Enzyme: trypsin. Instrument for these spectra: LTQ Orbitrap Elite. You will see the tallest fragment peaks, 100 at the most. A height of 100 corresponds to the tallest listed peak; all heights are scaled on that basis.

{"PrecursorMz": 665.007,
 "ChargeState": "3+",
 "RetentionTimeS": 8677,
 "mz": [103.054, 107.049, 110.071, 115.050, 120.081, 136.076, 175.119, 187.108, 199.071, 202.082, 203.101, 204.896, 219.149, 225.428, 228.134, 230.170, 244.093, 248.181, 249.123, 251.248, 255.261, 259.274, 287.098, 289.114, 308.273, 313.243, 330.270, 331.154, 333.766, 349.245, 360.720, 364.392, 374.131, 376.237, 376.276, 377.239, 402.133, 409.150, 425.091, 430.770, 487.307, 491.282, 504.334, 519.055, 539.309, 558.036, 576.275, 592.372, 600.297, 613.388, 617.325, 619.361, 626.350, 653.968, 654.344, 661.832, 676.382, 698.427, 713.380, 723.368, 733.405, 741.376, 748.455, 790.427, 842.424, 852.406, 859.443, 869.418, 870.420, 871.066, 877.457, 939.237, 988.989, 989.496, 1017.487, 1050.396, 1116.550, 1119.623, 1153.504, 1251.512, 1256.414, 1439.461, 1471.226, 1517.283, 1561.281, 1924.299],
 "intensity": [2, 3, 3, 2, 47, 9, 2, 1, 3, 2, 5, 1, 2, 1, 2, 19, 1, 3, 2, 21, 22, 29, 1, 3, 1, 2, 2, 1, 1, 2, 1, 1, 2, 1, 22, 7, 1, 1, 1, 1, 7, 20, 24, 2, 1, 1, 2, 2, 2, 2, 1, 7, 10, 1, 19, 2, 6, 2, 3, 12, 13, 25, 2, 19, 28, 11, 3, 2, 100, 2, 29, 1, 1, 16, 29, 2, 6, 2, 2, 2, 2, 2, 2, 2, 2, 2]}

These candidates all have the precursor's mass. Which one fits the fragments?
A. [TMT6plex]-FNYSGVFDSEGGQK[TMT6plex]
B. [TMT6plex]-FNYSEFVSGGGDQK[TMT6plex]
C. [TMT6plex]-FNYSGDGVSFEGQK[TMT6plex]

(B)
Ion types: b and y; matched: 6 for A, 14 for B and 6 for C.

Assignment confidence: very high
Peak labels:
int. GG: 115.050
imm(F): 120.081
imm(Y): 136.076
int. VS: 187.108
int. SGG: 202.082
intact tag: 230.170
int. DQ: 244.093
int. GGGD: 287.098
a1: 349.245
y1: 376.276
b1: 377.239
y2-NH3: 487.307
b2: 491.282
y2: 504.334
y3: 619.361
a3: 626.350
b3: 654.344
y4: 676.382
a4: 713.380
b4-H2O: 723.368
y5: 733.405
b4: 741.376
y6: 790.427
a5: 842.424
b5-H2O: 852.406
y7-H2O: 859.443
b5: 870.420
y7: 877.457
a6: 989.496
b6: 1017.487
b7: 1116.550